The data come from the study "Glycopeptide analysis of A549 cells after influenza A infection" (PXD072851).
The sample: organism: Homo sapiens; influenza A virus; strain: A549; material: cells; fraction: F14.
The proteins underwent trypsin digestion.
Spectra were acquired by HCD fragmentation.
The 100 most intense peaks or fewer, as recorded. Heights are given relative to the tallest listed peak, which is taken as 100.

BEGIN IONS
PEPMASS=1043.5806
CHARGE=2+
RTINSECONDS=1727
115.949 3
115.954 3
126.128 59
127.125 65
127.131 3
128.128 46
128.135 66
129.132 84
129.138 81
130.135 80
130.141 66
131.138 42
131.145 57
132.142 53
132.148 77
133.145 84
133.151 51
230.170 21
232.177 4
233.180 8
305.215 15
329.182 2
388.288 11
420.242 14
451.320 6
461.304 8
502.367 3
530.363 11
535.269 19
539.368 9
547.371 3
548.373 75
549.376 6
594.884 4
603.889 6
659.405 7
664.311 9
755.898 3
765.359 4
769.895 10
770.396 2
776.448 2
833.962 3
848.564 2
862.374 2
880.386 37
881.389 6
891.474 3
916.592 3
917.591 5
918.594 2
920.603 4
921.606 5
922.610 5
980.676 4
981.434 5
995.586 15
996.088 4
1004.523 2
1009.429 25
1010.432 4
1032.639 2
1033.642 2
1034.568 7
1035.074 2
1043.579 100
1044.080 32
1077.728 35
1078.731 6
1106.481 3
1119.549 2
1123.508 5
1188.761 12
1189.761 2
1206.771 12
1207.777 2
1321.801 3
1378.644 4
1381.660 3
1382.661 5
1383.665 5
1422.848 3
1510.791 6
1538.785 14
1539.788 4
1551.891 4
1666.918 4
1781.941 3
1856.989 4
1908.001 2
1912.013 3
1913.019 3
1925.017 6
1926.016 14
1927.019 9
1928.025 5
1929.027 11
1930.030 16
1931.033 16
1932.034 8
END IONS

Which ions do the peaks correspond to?
y1 +K[+304.2071] 451.32, y2 +P 548.37, y3 +K[+304.2071] 980.68, y4 +P 1077.73, y5 +E 1206.77, y5++ 603.89, y6 +D 1321.80, y7 +T 1422.85, y8 +E 1551.89, y8++ 776.45, y9 +D 1666.92, y9++ 833.96, b1 +[+304.2071]-D 420.24, b2 +D 535.27, b3 +E 664.31, b4 +T 765.36, b5 +D 880.39, b6 +E 1009.43, b7 +P 1106.48, b8 +K[+304.2071] 1538.79, b8++ 769.90, y2-H2O 530.36, y5-H2O 1188.76, y5-H2O++ 594.88, b5-H2O 862.37, a6 981.43, a8 1510.79, parent-H2O++ 1034.57, parent++ 1043.58, EPK[+304.2071] internal 659.41, whole tag 305.22, reporter ion 126.13, reporter ion 127.13, reporter ion 127.13, reporter ion 128.13, reporter ion 128.14, reporter ion 129.13, reporter ion 129.14, reporter ion 130.14, reporter ion 130.14, reporter ion 131.14, reporter ion 131.15, reporter ion 132.14, reporter ion 132.15, reporter ion 133.15, reporter ion 133.15, y2 13C 549.38, b8++ 13C 770.40, b5 13C 881.39, b6 13C 1010.43, parent-H2O++ 13C 1035.07, parent++ 13C 1044.08, y4 13C 1078.73, y5-H2O 13C 1189.76, y5 13C 1207.78, b8 13C 1539.79

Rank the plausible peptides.
[+304.2071]-DDETDEPK[+304.2071]PK[+304.2071]
Match confidence: secure, 99%